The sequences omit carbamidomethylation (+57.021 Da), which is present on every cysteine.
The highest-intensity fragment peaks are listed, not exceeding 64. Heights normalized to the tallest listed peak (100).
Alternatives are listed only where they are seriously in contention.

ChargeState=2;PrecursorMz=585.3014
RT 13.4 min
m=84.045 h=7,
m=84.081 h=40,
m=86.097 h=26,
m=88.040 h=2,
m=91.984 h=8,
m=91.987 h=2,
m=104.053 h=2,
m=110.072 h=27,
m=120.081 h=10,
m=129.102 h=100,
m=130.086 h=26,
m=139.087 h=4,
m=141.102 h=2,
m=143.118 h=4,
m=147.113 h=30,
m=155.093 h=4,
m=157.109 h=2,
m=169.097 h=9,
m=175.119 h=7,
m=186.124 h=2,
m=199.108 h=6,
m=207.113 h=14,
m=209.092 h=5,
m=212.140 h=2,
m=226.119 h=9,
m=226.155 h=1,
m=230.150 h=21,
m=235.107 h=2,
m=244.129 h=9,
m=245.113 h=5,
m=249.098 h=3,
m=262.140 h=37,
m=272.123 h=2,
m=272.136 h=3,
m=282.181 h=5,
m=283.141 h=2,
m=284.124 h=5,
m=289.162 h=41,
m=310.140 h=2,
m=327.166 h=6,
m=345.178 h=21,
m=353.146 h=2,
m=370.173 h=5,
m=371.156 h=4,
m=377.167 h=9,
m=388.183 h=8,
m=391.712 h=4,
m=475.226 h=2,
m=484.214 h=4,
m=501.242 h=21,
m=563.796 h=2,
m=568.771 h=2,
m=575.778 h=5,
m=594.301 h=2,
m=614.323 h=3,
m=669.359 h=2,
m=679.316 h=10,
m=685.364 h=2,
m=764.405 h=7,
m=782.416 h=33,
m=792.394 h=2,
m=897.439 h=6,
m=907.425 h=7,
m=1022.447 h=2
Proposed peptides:
1) [Carbamyl]-TKDPAIPDNR | low, 40%
Neutral mass: 1168.588 Da
Matched peaks:
y2 289.162
imm K-17 84.081
y7 782.416
imm L/I 86.097
y4 501.242
b3 388.183
y1 175.119
y7-18 764.405
y8 897.439
int(DPA) 284.124
int(PAI) 282.181
b3-18 370.173
y7(2+) 391.712
y4-17 484.214
b3-17 371.156
y2-17 272.136
y5 614.323
y1-18 157.109
imm D 88.040
b6 669.359
y6 685.364

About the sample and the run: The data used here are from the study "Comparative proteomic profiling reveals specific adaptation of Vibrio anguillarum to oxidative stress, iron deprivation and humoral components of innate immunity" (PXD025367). Conditions of this sample: organism: Vibrio anguillarum. The protein sample was treated with trypsin for digestion. Setup: Q Exactive, HCD.